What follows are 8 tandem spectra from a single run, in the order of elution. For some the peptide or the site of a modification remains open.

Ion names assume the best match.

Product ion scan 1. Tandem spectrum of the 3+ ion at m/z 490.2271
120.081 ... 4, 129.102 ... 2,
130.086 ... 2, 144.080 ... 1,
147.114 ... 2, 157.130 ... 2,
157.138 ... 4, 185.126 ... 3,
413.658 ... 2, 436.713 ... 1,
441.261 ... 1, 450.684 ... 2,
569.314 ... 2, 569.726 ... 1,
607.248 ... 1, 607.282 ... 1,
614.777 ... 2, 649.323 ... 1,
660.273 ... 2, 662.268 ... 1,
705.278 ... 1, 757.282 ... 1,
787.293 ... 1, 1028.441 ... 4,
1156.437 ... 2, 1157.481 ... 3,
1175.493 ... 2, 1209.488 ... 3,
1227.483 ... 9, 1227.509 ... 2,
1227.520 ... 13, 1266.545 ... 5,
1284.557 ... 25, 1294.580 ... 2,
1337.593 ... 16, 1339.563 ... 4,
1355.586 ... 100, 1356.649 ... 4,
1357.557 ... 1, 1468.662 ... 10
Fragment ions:
- 147.114: y1
- 569.314: y4
- 1284.557: y10
- 1355.586: y11
- 185.126: b2
- 1028.441: b9
- 1175.493: b10
- 129.102: y1-H2O
- 130.086: y1-NH3
- 1266.545: y10-H2O
- 1337.593: y11-H2O
- 1157.481: b10-H2O
- 120.081: imm F
Proposed sequence: IAAYLQSDQFFK plus a calcium ion in place of two protons (+37.947 Da), site not determined
ID confidence: highly likely

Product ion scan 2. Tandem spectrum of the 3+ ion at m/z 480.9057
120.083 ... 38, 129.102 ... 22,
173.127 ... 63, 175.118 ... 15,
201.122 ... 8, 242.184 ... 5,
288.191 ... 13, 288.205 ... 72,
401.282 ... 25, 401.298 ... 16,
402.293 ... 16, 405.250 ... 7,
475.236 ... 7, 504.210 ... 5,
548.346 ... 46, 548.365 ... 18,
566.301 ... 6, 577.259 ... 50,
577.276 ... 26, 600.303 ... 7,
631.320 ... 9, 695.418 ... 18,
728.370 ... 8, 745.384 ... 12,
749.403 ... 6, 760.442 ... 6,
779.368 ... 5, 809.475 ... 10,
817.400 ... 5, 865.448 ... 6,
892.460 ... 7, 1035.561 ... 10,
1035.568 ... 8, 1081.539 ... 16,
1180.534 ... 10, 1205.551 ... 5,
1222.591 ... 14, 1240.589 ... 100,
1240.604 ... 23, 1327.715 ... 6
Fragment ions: none made
Proposed sequence: unidentified

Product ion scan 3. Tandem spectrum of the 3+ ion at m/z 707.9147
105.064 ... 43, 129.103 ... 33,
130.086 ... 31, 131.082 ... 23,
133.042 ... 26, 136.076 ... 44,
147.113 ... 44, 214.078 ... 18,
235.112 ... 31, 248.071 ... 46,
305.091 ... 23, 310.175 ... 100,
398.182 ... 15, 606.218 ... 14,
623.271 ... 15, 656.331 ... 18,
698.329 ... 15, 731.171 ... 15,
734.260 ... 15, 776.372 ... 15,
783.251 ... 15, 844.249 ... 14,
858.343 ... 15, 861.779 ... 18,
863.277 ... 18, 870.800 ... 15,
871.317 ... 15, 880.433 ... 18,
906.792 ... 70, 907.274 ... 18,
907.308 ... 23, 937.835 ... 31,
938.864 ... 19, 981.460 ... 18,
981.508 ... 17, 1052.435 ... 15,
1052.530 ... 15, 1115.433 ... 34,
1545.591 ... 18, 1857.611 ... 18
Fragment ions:
- 147.113: y1
- 310.175: y2
- 698.329: y5
- 858.343: y6
- 1115.433: y8
- 937.835: y14(2+)
- 248.071: b2
- 305.091: b3
- 731.171: b6
- 844.249: b7
- 129.103: y1-H2O
- 130.086: y1-NH3
- 133.042: imm C(cam)
- 136.076: imm Y
Proposed sequence: SC[+57.0215]GLC[+57.0215]DLYPC[+57.0215]C[+57.0215]LC[+57.0215]DYK with a calcium ion in place of two protons (+37.947 Da); the site is not settled
ID confidence: highly likely

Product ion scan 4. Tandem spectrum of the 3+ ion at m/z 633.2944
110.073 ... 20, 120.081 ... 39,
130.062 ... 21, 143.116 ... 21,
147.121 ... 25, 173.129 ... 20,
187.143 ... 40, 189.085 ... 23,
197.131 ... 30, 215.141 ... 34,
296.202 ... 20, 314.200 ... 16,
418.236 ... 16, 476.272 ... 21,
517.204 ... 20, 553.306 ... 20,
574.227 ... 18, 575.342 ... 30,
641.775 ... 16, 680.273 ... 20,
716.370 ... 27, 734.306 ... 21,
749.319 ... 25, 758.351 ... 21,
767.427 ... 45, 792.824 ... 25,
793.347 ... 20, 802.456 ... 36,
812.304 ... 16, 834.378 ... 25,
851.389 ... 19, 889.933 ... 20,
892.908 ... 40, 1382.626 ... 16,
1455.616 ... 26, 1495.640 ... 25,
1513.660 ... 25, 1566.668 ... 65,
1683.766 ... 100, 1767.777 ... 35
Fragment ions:
- 1513.660: y13
- 1683.766: y15
- 892.908: y16(2+)
- 215.141: b2
- 851.389: b8
- 1495.640: y13-H2O
- 1767.777: y16-NH3
- 197.131: b2-H2O
- 296.202: b3-H2O
- 553.306: b6-H2O
- 187.143: a2
- 120.081: imm F
Proposed sequence: LTVADALEPVQFEDGQK + a calcium ion in place of two protons (+37.947 Da) (site open)
ID confidence: less likely

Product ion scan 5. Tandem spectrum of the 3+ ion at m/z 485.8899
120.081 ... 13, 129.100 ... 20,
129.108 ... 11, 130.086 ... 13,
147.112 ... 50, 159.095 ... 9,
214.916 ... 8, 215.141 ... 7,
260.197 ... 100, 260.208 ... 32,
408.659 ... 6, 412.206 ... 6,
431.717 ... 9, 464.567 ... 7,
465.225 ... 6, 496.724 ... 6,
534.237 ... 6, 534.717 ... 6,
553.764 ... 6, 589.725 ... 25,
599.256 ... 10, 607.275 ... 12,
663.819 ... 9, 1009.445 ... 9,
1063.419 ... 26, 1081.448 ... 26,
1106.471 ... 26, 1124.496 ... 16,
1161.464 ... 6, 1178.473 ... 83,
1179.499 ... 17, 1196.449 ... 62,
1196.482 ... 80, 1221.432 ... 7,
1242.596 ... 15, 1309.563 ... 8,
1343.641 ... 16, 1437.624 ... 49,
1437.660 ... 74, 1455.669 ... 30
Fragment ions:
- 147.112: y1
- 260.197: y2
- 607.275: y10(2+)
- 663.819: y11(2+)
- 1081.448: b9
- 1196.482: b10
- 1309.563: b11
- 130.086: y1-NH3
- 1009.445: y9-H2O
- 1178.473: b10-H2O
- 215.141: a2
- 1455.669: precursor
Proposed sequence: ELWEGLTVDDIK with a calcium ion in place of two protons (+37.947 Da) (unlocalised)
ID confidence: about even

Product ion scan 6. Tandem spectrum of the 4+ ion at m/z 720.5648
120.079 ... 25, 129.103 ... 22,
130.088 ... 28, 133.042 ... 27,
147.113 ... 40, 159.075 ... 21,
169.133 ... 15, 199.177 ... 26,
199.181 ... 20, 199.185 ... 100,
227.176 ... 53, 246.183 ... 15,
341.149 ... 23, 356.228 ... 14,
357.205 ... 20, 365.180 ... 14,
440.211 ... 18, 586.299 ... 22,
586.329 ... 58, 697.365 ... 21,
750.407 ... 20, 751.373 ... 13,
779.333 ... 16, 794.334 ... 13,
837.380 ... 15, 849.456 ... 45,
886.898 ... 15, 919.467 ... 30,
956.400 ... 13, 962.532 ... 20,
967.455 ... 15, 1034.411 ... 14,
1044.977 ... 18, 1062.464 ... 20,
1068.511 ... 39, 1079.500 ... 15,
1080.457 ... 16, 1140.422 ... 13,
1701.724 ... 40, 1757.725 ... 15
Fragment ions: none made
Proposed sequence: no confident match

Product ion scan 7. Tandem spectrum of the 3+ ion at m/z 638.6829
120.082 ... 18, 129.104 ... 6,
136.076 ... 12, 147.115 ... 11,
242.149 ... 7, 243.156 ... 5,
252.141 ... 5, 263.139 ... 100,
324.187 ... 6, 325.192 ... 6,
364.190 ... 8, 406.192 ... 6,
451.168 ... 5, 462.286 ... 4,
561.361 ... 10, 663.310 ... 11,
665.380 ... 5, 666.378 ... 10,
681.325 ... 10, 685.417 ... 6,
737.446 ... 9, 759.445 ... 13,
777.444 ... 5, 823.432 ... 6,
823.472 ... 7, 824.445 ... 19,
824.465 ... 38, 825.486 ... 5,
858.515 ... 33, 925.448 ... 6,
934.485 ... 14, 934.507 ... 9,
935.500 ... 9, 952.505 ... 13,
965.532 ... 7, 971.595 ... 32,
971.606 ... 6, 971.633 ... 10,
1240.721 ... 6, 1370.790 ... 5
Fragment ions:
- 263.139: y2
- 364.190: y3
- 462.286: b4
- 561.361: b5
- 759.445: b7
- 858.515: b8
- 971.606: b9
- 1240.721: b12
- 925.448: y8-H2O
- 1370.790: b13-NH3
- 681.325: internal PATFYT
- 120.082: imm F
- 136.076: imm Y
Proposed sequence: KPHVVPTVLPATFYTPF
ID confidence: almost certain

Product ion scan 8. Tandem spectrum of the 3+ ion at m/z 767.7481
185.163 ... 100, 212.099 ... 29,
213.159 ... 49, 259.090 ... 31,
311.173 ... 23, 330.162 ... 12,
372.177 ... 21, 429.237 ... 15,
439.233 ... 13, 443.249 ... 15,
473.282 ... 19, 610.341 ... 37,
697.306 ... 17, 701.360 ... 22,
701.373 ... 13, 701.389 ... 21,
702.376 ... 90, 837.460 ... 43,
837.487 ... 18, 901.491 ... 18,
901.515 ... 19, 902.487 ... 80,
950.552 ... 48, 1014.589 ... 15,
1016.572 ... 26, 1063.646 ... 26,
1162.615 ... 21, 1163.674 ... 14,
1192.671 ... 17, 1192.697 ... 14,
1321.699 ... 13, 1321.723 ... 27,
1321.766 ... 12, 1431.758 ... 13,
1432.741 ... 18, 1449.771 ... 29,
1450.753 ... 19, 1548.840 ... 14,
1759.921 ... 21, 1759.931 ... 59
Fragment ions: none made
Proposed sequence: no reliable match

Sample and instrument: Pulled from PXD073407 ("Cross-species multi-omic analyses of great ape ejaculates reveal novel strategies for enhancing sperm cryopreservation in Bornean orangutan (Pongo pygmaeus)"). Species listed for the study: Pan troglodytes and Pongo pygmaeus. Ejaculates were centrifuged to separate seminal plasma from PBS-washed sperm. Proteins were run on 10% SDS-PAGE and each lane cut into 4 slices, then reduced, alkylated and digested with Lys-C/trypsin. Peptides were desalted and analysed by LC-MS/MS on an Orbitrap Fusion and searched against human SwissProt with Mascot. The sample: material: sperm cells. Digested with trypsin. Measured on Orbitrap Fusion.